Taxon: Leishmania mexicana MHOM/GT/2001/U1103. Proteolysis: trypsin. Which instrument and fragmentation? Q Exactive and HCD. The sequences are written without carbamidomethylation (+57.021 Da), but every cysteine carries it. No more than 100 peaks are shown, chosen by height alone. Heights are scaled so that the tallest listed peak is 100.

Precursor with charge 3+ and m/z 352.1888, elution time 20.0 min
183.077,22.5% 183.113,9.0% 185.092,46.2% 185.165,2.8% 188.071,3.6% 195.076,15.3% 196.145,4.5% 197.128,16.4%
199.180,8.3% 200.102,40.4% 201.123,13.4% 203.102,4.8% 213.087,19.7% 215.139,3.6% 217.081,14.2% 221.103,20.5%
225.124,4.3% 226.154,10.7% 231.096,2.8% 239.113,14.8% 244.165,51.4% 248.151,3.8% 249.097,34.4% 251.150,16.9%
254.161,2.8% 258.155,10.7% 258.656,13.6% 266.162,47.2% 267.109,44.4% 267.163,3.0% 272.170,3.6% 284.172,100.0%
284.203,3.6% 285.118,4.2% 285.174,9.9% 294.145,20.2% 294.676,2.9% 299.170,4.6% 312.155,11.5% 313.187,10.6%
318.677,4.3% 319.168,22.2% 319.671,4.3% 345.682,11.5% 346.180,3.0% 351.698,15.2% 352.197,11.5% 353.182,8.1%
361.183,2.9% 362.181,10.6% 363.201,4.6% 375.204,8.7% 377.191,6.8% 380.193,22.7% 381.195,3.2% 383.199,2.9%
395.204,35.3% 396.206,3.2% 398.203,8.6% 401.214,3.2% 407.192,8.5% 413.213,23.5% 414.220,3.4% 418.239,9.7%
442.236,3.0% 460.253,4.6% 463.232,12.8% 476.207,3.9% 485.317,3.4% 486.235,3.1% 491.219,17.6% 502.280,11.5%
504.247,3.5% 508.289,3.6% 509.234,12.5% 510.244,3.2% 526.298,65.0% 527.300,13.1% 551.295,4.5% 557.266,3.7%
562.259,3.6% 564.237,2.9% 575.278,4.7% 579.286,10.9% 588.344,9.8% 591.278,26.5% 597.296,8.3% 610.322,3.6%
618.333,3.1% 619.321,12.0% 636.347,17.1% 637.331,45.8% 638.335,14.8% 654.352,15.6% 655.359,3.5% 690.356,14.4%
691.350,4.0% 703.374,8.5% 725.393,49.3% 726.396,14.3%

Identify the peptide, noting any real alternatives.
ETVAQLEHK
Confidence: almost certain

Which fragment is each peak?
284.172 is y2, 526.298 is y4, 725.393 is y6, 266.162 is y2-H2O, 637.331 is y5-NH3, 395.204 is y3-H2O, 413.213 is y3, 380.193 is int(LEH), 319.168 is y5-NH3²⁺, 213.087 is b2-H2O, 636.347 is y5-H2O, 654.352 is y5, 638.335 is y5-NH3+i, 726.396 is y6+i, 527.300 is y4+i, 312.155 is b3-H2O, 313.187 is int(AQL), 362.181 is int(LEH-H2O), 285.174 is y2+i, 203.102 is a2, 299.170 is int(VAQ), 363.201 is y6²⁺, 319.671 is y5-NH3²⁺+i, 318.677 is y5-H2O²⁺, 508.289 is y4-H2O, 655.359 is y5+i, 414.220 is y3+i, 396.206 is y3-H2O+i, 381.195 is int(LEH)+i, 267.163 is y2-H2O+i, 231.096 is b2

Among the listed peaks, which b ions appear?
b2.

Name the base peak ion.
The peak at m/z 284.172 is assigned to y2, which represents the last 2 residues (HK), charge 1+.

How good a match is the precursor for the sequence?
That is an error of -0.9 ppm, since the calculated m/z is 352.1891.